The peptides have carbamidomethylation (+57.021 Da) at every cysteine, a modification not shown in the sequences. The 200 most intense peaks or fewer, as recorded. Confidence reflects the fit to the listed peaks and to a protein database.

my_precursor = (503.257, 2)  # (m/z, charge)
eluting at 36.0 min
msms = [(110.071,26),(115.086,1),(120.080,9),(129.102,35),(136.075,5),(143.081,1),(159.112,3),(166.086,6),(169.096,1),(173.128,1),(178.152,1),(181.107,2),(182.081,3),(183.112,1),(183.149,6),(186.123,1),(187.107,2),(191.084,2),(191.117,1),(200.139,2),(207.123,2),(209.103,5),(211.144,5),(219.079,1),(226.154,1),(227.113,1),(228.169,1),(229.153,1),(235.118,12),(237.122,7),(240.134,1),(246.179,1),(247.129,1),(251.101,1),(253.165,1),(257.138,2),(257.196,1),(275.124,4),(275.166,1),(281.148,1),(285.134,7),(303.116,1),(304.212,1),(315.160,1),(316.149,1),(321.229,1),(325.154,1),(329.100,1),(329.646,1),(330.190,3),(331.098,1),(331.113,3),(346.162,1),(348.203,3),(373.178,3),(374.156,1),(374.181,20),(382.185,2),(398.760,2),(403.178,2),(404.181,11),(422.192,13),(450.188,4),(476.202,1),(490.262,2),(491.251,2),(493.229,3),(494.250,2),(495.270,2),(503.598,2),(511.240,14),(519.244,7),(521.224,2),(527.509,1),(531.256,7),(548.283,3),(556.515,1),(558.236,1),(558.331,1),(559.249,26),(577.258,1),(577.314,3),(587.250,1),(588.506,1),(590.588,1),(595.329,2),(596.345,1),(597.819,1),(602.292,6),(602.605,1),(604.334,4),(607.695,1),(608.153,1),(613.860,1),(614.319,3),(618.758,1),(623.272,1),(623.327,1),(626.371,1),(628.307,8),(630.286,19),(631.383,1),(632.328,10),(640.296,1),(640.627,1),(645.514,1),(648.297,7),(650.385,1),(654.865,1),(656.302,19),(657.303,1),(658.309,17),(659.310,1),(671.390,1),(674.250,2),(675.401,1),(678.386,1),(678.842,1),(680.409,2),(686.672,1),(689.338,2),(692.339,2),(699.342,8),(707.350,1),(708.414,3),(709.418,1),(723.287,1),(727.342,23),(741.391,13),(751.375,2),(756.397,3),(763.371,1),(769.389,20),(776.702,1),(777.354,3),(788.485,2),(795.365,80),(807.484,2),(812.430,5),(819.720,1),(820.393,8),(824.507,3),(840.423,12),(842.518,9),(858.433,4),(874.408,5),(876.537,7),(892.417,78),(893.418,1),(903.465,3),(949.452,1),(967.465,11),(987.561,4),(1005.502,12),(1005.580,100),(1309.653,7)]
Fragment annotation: 166.09 [y1]; 237.12 [y2]; 374.18 [y3]; 511.24 [y4]; 658.31 [y5]; 795.37 [y6]; 892.42 [y7]; 211.14 [b2]; 348.20 [b3]; 495.27 [b4]; 632.33 [b5]; 769.39 [b6]; 840.42 [b7]; 493.23 [y4-H2O]; 330.19 [b3-H2O]; 614.32 [b5-H2O]; 751.38 [b6-H2O]; 183.15 [a2]; 604.33 [a5]; 741.39 [a6]; 812.43 [a7]; 494.25 [precursor-H2O 2+]; 1005.50 [precursor]; 346.16 [internal HHA]; 382.19 [internal PHF]; 422.19 [internal HFH]; 519.24 [internal PHFH]; 559.25 [internal HFHH]; 656.30 [internal PHFHH]; 727.34 [internal PHFHHA]; 110.07 [Imm-H]; 120.08 [Imm-F]; 657.30 [internal PHFHH iso1]; 659.31 [y5 iso1]; 893.42 [y7 iso1]
Peptide: LPHFHHAF
Reliability: very strong
PTMs: none; Theoretical neutral mass: 1004.4981 Da; Share of listed intensity explained: 51%; Protein match: Zinc finger protein PLAGL1 (PLAGL1, Q9UM63); Neutral mass: 1004.499 Da

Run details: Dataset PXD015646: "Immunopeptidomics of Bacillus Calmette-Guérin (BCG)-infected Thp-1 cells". Conditions of this sample: organism: Homo sapiens infected with Mycobacterium bovis BCG; strain: THP-1; material: macrophage-like cells (PMA-differentiated); treatment: infection with BCG-GFP; extract: HLA class I-bound peptides (W6/32 immunoprecipitation); fraction: pooled even HPLC fractions. Sample preparation did not include digestion with a protease. Which instrument? Orbitrap Fusion Lumos.